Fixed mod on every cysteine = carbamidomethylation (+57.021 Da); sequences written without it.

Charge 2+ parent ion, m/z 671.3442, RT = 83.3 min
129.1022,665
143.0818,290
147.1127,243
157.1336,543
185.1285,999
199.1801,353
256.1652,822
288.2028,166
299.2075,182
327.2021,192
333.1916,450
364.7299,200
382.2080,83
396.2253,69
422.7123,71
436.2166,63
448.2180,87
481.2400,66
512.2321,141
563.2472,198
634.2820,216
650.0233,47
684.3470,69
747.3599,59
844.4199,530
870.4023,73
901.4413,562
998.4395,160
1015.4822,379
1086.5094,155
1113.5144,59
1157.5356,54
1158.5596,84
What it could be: {"LAAANGPLADDWK": "99%"}
Mods: none
Calculated monoisotopic mass: 1340.6725 Da
Explained intensity: 81%
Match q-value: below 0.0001
From protein: 26S proteasome non-ATPase regulatory subunit 13 (rpn-9, Q22253)
Assigned peaks:
mz,ion
129.1022,y(1)-H2O
143.0818,internal AA
147.1127,y(1)
157.1336,a(2)
185.1285,b(2)
256.1652,b(3)
299.2075,a(4)
327.2021,b(4)
333.1916,y(2)
382.2080,internal NGPL
422.7123,y(7)(2+)
448.2180,y(3)
481.2400,b(6)-NH3
512.2321,internal PLADD
563.2472,y(4)
634.2820,y(5)
747.3599,y(6)
844.4199,y(7)
901.4413,y(8)
1015.4822,y(9)

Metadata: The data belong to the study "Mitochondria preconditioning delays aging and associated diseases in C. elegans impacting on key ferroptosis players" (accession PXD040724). The sample analysed here came from Caenorhabditis elegans. Experimental condition: material: whole worms; extract: tryptic digest of worm lysate. Digestion was done with trypsin. Data were collected on Q Exactive.